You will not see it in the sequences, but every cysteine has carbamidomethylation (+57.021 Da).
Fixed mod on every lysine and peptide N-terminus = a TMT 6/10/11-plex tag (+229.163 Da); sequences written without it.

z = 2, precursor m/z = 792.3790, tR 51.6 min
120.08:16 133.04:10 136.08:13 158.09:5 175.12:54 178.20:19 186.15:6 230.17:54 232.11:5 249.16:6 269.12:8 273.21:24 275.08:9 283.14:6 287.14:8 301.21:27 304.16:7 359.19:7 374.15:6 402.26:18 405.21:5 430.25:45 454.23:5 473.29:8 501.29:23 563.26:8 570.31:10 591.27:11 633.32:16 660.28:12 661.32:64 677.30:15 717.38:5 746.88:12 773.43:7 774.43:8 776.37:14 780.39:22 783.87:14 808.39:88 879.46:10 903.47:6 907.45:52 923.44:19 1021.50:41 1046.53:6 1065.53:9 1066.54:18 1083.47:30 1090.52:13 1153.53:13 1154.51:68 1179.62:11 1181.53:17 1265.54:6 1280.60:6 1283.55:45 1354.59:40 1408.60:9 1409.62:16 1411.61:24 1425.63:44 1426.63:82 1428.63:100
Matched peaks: y1 at 175.12; y2 at 304.16; y4 at 563.26; y5 at 677.30; y6 at 776.37; y7 at 923.44; y8 at 1083.47; y9 at 1154.51; y10 at 1283.55; b1 at 301.21; b2 at 430.25; b3 at 501.29; b4 at 661.32; b5 at 808.39; b6 at 907.45; b7 at 1021.50; b8 at 1181.53; b9 at 1280.60; y1-NH3 at 158.09; y2-NH3 at 287.14; y5-NH3 at 660.28; y10-H2O at 1265.54; a1 at 273.21; a2 at 402.26; a3 at 473.29; a4 at 633.32; a5 at 780.39; a6 at 879.46; a8 at 1153.53; p-NH3 2+ at 783.87; int(NC) at 275.08; int(VNC) at 374.15; F immonium at 120.08; C(cam) immonium at 133.04; cleaved tag at 230.17
Proposed sequence: AEACFVNCVER (0.99)
Mods: only the fixed ones; Molecular formula: C63[13C]4H107N18[15N]O21S2; Calculated monoisotopic mass: 1582.7435 Da; Error: -0.0 ppm; Explained intensity: 63%; Bond coverage: 10 of 10; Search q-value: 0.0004; Protein: Mitochondrial import inner membrane translocase subunit Tim8 A (Timm8a1, Q9WVA2); Neutral mass: 1582.743 Da; Order not shown by the fragments: none

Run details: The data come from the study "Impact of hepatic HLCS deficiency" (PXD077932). The biological source of the sample is Mus musculus. Digestion protease: trypsin. Instrument used: Orbitrap Fusion Lumos. Fragmentation used: HCD.